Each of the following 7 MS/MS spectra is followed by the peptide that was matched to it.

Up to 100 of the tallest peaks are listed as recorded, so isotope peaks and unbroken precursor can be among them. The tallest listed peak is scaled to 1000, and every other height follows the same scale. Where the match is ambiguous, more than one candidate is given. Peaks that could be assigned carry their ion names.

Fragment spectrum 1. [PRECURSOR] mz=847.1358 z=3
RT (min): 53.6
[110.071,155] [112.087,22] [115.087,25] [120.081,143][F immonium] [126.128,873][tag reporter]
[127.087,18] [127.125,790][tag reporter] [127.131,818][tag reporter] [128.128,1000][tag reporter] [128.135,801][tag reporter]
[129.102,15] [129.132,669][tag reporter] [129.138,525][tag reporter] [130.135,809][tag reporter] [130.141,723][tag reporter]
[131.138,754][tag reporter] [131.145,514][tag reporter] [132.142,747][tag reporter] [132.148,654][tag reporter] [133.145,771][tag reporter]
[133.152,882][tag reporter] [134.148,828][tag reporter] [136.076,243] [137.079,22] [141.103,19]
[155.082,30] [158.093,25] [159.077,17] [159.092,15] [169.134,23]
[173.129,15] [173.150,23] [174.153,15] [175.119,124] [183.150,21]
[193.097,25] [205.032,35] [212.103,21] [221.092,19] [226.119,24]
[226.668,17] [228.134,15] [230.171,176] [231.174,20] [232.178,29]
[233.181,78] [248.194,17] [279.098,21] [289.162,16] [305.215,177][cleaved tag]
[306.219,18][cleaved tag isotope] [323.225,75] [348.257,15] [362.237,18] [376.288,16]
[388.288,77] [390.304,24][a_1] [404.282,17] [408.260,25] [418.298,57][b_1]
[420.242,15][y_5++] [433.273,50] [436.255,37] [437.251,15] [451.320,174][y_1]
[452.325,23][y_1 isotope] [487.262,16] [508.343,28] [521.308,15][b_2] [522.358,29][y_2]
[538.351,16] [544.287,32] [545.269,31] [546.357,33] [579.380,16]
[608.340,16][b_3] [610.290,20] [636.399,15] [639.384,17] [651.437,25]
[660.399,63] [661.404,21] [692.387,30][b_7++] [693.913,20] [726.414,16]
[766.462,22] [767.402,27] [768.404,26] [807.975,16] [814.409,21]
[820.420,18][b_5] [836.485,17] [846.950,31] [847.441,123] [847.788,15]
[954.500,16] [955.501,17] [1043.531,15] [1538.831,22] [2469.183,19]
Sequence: [TMTpro]-ICSPDK[TMTpro]MIGFSETAK[TMTpro] (99%)
Chemical formula: C94[13C]21H190N20[15N]6O32S2 | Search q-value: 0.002 | Observed mass: 2538.386 Da

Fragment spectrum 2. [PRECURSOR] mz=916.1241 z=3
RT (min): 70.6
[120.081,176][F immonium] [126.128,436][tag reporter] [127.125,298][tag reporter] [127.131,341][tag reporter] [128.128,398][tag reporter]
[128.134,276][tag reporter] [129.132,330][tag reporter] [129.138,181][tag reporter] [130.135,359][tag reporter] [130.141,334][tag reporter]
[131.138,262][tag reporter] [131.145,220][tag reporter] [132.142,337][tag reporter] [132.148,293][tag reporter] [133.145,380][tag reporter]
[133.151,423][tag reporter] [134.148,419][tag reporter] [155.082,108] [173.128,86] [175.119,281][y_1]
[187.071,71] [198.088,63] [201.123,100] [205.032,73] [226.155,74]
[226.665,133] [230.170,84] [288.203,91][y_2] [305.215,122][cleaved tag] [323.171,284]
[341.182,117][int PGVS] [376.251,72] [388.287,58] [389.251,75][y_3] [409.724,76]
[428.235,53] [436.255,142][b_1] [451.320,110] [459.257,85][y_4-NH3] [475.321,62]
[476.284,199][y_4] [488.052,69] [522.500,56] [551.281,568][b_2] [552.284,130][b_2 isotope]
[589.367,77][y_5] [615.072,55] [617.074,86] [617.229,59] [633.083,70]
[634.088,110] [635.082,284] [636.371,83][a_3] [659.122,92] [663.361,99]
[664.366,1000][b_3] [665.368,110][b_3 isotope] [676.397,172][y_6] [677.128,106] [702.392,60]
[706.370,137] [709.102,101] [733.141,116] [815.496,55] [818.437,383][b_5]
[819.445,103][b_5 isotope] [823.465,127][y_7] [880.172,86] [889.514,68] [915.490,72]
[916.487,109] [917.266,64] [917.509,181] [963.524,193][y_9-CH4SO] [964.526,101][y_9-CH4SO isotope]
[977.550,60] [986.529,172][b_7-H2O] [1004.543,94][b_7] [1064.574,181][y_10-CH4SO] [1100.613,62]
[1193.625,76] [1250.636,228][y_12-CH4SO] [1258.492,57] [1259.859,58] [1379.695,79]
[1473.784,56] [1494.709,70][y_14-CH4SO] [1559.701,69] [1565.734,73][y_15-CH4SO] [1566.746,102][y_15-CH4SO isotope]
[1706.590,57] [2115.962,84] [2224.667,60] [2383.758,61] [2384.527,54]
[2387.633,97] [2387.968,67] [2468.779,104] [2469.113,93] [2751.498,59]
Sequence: [TMTpro]-MDLPGVSIADEGETGM[Oxidation]FSLSTIR (99%)
Chemical formula: C111[13C]7H193N27[15N]2O41S2 | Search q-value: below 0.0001 | Observed mass: 2745.350 Da

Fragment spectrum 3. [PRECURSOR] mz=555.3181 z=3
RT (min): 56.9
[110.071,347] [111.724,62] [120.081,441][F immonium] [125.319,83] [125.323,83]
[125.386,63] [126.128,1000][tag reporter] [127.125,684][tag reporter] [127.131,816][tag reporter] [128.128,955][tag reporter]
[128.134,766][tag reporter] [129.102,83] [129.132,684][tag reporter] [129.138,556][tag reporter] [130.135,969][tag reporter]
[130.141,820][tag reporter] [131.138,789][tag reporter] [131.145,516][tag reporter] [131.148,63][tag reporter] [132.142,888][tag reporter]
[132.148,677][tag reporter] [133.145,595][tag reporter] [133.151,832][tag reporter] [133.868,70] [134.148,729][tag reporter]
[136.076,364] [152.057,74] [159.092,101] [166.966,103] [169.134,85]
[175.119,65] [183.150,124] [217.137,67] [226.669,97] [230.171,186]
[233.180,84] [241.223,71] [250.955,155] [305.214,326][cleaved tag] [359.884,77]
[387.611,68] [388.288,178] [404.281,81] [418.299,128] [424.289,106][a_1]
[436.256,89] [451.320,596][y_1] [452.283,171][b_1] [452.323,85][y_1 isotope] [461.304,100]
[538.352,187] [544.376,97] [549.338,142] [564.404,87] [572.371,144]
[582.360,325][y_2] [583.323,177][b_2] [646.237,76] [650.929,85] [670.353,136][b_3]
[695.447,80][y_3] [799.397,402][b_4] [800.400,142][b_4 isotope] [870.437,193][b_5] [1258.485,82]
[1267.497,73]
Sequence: [TMTpro]-FMSEAVIMK[TMTpro] (99%)
Chemical formula: C63[13C]14H128N12[15N]4O19S2 | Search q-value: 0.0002 | Observed mass: 1662.932 Da

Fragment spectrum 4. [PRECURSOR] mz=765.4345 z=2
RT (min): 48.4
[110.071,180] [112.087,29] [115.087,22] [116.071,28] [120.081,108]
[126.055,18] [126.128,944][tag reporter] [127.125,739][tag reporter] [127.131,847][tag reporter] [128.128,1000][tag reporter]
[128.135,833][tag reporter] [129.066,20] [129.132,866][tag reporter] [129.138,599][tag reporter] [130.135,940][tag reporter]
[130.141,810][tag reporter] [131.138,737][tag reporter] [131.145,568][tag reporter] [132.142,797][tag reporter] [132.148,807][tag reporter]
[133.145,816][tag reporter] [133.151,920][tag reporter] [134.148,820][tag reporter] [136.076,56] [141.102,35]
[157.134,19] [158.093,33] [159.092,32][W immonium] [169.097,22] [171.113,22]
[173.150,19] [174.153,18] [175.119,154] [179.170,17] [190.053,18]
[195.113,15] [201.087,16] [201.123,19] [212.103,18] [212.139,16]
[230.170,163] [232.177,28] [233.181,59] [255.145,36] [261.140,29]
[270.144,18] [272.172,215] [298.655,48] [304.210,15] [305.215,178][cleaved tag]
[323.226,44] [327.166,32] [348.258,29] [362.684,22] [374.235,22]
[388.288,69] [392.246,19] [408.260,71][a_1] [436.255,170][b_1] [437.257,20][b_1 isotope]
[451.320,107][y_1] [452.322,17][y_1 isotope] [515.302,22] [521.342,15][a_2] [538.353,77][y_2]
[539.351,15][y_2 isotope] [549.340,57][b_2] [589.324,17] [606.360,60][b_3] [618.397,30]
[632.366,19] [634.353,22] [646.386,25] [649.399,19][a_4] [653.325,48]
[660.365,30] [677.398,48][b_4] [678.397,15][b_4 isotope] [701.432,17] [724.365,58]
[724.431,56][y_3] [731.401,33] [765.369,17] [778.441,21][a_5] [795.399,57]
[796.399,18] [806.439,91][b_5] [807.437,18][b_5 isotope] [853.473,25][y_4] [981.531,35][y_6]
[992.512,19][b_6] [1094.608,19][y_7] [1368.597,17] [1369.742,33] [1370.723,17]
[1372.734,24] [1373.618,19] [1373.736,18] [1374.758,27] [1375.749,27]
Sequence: [TMTpro]-MLGAEWSK[TMTpro] (99%)
Chemical formula: C57[13C]14H114N12[15N]4O18S | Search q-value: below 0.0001 | Observed mass: 1528.854 Da

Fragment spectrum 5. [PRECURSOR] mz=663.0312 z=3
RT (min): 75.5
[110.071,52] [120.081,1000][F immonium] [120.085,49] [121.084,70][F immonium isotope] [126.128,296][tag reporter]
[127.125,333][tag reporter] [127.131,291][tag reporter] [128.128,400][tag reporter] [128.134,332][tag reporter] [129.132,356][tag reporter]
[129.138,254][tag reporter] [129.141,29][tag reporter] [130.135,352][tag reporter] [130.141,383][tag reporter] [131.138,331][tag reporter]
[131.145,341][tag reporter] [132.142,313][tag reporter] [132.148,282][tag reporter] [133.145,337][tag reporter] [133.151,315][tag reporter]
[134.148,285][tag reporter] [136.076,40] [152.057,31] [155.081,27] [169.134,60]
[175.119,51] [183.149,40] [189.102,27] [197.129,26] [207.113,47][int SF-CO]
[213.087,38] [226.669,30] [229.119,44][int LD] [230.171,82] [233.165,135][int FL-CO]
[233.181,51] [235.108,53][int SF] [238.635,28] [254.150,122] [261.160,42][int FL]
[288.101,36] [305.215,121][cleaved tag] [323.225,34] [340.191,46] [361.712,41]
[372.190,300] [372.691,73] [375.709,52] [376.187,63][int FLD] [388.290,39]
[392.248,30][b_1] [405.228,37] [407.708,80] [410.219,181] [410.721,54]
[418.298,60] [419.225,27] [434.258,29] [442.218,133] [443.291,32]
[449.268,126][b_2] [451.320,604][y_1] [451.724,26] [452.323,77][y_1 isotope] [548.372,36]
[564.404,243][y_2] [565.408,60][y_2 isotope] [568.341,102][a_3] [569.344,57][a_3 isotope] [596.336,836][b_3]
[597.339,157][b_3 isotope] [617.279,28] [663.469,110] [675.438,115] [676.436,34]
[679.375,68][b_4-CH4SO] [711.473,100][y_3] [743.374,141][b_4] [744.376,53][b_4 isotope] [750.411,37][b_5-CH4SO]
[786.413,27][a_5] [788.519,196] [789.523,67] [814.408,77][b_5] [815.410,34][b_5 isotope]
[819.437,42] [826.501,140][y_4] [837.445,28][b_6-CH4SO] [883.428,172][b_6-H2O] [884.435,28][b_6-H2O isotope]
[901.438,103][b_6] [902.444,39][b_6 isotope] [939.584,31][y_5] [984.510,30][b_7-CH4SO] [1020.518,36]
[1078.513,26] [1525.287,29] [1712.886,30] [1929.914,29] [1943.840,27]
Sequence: [TMTpro]-SGFM[Oxidation]ASFLDFLK[TMTpro] (99%)
Chemical formula: C81[13C]14H145N15[15N]4O24S | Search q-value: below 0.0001 | Observed mass: 1986.072 Da

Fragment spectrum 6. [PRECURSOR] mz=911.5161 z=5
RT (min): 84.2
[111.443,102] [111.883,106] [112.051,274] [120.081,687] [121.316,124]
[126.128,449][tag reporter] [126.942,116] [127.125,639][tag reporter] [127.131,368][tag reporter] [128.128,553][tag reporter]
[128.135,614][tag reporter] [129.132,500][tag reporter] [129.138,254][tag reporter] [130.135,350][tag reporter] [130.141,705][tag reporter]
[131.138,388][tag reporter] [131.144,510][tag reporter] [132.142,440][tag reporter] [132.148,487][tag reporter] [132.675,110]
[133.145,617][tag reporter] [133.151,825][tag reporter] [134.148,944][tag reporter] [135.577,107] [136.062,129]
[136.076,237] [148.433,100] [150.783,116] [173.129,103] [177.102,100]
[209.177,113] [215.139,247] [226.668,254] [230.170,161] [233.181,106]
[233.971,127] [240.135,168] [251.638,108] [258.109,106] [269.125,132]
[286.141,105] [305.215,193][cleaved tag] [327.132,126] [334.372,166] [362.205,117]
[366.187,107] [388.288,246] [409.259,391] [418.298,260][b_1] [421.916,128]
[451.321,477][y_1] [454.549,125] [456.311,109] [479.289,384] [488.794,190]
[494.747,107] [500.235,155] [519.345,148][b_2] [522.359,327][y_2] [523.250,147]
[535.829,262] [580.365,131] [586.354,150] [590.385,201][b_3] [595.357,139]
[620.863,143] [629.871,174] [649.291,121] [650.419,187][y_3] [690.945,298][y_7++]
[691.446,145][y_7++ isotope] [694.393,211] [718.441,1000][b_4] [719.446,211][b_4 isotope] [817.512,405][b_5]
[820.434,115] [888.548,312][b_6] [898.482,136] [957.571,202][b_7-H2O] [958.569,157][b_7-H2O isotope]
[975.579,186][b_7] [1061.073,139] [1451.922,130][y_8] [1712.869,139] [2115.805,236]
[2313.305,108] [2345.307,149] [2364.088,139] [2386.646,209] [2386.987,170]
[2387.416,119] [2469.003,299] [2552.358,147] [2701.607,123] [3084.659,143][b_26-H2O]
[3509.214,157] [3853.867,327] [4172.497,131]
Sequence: [TMTpro]-LTAQVASLTSELTTLNATIQQQDQELAGLK[TMTpro]QQAK[TMTpro] (90%)
Chemical formula: C179[13C]21H341N47[15N]6O65 | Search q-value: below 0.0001 | Observed mass: 4552.544 Da

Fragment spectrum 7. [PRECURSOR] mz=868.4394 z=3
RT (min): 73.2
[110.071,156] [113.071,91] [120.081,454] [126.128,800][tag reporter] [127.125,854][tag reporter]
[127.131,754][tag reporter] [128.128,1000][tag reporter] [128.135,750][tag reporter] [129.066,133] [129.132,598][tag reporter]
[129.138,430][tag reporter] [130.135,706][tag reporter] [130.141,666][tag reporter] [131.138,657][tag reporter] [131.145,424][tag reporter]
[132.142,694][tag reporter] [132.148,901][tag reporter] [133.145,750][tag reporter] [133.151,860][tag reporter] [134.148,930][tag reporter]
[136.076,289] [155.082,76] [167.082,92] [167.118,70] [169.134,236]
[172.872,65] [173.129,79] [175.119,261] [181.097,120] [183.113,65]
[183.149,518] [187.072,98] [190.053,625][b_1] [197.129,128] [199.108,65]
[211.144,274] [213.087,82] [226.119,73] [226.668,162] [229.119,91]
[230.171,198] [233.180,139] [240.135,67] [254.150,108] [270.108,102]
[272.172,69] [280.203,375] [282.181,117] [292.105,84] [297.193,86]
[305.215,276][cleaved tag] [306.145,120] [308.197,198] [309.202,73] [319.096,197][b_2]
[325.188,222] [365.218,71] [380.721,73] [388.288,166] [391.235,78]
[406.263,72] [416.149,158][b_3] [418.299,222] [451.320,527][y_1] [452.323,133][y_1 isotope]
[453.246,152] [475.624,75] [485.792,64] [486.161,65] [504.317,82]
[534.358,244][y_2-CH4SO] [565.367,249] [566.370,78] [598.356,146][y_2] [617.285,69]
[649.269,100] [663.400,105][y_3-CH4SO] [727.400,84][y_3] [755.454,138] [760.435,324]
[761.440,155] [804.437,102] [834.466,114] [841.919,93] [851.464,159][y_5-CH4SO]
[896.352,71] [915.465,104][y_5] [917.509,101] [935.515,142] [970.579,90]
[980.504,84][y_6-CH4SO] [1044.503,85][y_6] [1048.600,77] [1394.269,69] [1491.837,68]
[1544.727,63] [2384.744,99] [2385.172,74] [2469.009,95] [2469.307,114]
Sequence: [Acetyl]-M[Oxidation]EPPLPVGAQPLATVEGMEM[Oxidation]K[TMTpro] (90%)
Chemical formula: C107[13C]7H188N24[15N]2O36S3 | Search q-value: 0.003 | Observed mass: 2602.296 Da

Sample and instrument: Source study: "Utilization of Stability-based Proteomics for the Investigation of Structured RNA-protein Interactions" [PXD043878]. Derived from Homo sapiens. Digest: trypsin. Spectra were recorded on Orbitrap Exploris 480 using HCD fragmentation.